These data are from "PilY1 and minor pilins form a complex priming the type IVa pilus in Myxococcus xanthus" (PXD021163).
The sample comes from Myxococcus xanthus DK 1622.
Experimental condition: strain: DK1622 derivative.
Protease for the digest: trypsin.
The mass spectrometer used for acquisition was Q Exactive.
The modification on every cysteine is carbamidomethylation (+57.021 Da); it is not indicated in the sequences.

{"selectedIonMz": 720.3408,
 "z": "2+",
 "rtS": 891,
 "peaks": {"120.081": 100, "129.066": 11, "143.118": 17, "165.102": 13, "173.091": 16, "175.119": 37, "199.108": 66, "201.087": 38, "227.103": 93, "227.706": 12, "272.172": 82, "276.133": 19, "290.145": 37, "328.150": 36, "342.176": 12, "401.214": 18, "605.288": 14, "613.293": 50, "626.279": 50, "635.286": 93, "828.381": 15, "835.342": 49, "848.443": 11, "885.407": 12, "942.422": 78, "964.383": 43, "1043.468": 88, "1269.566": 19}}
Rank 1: GLPETGGSQPDEPR
Probability: 99%
PTMs: none | Chemical formula: C59H94N18O24 | Precursor mass error: -1.2 ppm | Matched intensity: 67% | Bond coverage: 9 of 13 | Neutral mass: 1438.667 Da
Assignments:
175.119 y1
272.172 y2
401.214 y3
613.293 y5
828.381 y7
885.407 y8
942.422 y9
1043.468 y10
1269.566 y12
635.286 y12^2
626.279 y12-H2O^2
143.118 a2
199.108 internal PE-CO
227.103 internal PE
328.150 internal PET